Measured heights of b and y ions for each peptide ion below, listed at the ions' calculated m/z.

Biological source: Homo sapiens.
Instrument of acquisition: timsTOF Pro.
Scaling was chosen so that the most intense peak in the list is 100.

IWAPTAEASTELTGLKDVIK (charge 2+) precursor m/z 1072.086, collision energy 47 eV
260.197: 100 y2
300.171: 62 b2
359.265: 81 y3
371.208: 17 b3
468.261: 17 b4
474.292: 94 y4
569.308: 39 b5
602.387: 59 y5
640.345: 47 b6
715.471: 77 y6
769.388: 44 b7
772.493: 16 y7
840.425: 81 b8
873.540: 45 y8
927.457: 97 b9
986.624: 64 y9
1115.667: 50 y10
1157.547: 17 b11
1216.715: 92 y11
1270.631: 38 b12
1374.784: 56 y13
1503.826: 36 y14
1574.864: 97 y15

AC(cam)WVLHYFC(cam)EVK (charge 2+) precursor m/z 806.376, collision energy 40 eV
232.075: 15 b2
246.181: 18 y2
375.224: 17 y3
418.154: 100 b3
517.223: 22 b4
535.254: 30 y4
630.307: 15 b5
682.323: 16 y5
767.366: 43 b6
845.386: 37 y6
930.429: 5 b7
982.445: 34 y7
1077.497: 11 b8
1095.529: 24 y8
1194.598: 9 y9
1366.571: 17 b10
1380.677: 5 y10
1465.639: 14 b11

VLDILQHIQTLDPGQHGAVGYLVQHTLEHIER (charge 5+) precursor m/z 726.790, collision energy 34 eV
328.187: 48 b3
417.246: 40 y3
441.271: 46 b4
449.243: 51 y7++
466.782: 100 b8++
517.773: 82 y8++
554.305: 41 y4
581.335: 75 b10++
581.802: 23 y9++
631.336: 39 y10++
683.347: 25 y5
687.878: 9 y11++
695.390: 55 b12++
796.431: 33 y6
797.920: 49 y13++
819.472: 11 b7
897.479: 38 y7
911.484: 56 y16++
980.013: 41 y17++
1034.538: 36 y8
1121.080: 9 y20++
1128.592: 61 b21++
1162.596: 35 y9

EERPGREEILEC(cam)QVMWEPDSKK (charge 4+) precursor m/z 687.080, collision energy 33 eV
362.240: 38 y3
363.188: 20 b6++
445.224: 26 y7++
477.267: 16 y4
492.231: 11 b8++
510.745: 17 y8++
548.773: 29 b9++
574.320: 100 y5
605.315: 29 b10++
669.836: 30 b11++
703.362: 30 y6
749.851: 17 b12++
813.881: 22 b13++
863.415: 16 b14++
889.441: 30 y7
928.935: 10 b15++
1020.482: 19 y8
1021.975: 20 b16++
1119.550: 9 y9

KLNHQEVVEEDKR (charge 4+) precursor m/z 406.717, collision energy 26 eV
303.214: 100 y2
311.177: 20 b5++
375.698: 14 b6++
418.241: 56 y3
425.233: 17 b7++
437.735: 60 y7++
493.288: 39 b4
547.283: 45 y4
621.347: 41 b5
676.326: 97 y5
750.389: 27 b6
775.394: 34 y6
849.458: 41 b7
874.463: 31 y7

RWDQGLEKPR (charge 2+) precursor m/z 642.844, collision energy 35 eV
272.172: 91 y2
343.188: 53 b2
400.267: 53 y3
458.215: 85 b3
529.309: 64 y4
586.273: 76 b4
643.295: 58 b5
699.415: 46 y6
827.473: 100 y7
885.421: 20 b7
1013.516: 10 b8
1110.569: 10 b9
1128.580: 11 y9

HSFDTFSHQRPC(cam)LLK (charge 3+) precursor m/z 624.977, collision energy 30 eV
225.098: 77 b2
260.197: 52 y2
373.281: 16 y3
487.194: 38 b4
544.233: 44 b9++
569.811: 62 y9++
588.241: 41 b5
622.284: 60 b10++
630.364: 9 y5
670.810: 86 b11++
693.869: 33 y11++
735.310: 53 b6
750.826: 90 b12++
751.383: 41 y12++
786.465: 17 y6
807.368: 52 b13++
822.342: 36 b7
824.917: 100 y13++
863.910: 34 b14++
868.433: 61 y14++
914.524: 59 y7
1051.583: 18 y8
1138.615: 9 y9
1243.560: 8 b10

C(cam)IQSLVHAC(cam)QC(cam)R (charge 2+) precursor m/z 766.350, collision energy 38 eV
274.122: 20 b2
335.150: 31 y2
402.181: 100 b3
463.208: 32 y3
489.213: 44 b4
602.297: 52 b5
623.239: 36 y4
694.276: 78 y5
701.365: 7 b6
831.335: 55 y6
838.424: 30 b7
909.461: 7 b8
930.403: 58 y7
1043.487: 18 y8
1130.519: 18 y9
1197.550: 15 b10
1258.578: 24 y10
1357.581: 5 b11

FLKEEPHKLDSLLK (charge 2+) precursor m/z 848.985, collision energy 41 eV
389.255: 58 b3
460.313: 17 y4
518.297: 100 b4
575.340: 18 y5
647.340: 18 b5
816.519: 22 y7
1050.631: 42 y9
1122.631: 22 b9
1179.673: 77 y10
1237.658: 35 b10

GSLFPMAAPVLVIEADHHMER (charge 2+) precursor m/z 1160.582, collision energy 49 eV
258.145: 20 b3
405.213: 42 b4
435.202: 23 y3
502.266: 34 b5
572.261: 47 y4
633.307: 12 b6
704.344: 100 b7
709.320: 42 y5
775.381: 62 b8
824.347: 24 y6
872.433: 21 b9
895.384: 48 y7
971.502: 35 b10
1137.511: 10 y9
1183.654: 33 b12
1236.579: 41 y10
1545.784: 11 y13

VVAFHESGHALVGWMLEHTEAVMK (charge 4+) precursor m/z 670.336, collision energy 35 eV
199.144: 20 b2
278.153: 97 y2
377.222: 37 y3
408.208: 50 y7++
448.259: 23 y4
472.729: 43 y8++
482.735: 100 b9++
518.254: 97 b10++
529.271: 51 y9++
554.309: 31 b5
574.796: 68 b11++
577.301: 20 y5
594.791: 32 y10++
624.330: 31 b12++
652.841: 43 b13++
678.349: 60 y6
683.351: 48 b6
687.831: 48 y11++
716.342: 34 y12++
745.881: 27 b14++
765.876: 69 y13++
770.383: 44 b7
811.401: 56 b15++
815.408: 45 y7
822.418: 45 y14++
827.405: 58 b8
926.466: 38 y16++
944.451: 37 y8
964.464: 10 b9
1035.501: 9 b10
1057.535: 19 y9
1063.014: 19 y19++
1116.039: 36 b20++
1131.543: 23 y20++
1188.575: 46 y10
1247.653: 21 b12
1431.676: 9 y12

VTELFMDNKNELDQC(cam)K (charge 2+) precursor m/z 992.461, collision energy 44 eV
307.143: 64 y2
435.202: 52 y3
443.250: 100 b4
550.229: 15 y4
590.318: 75 b5
663.313: 36 y5
721.359: 28 b6
836.386: 16 b7
906.399: 13 y7
1148.536: 13 y9
1263.563: 41 y10
1321.609: 71 b11
1394.604: 80 y11

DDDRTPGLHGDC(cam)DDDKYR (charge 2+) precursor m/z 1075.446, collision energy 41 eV
466.277: 58 y3
502.189: 81 b4
581.304: 19 y4
696.331: 100 y5
971.389: 16 y7
1007.454: 64 b9

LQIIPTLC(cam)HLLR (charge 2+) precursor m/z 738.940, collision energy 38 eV
242.150: 78 b2
288.203: 13 y2
355.234: 100 b3
401.287: 13 y3
468.318: 9 b4
538.346: 10 y4
565.371: 4 b5
698.377: 15 y5
779.503: 9 b7
811.461: 4 y6
912.508: 12 y7
1009.561: 48 y8
1122.645: 11 y9
1235.729: 8 y10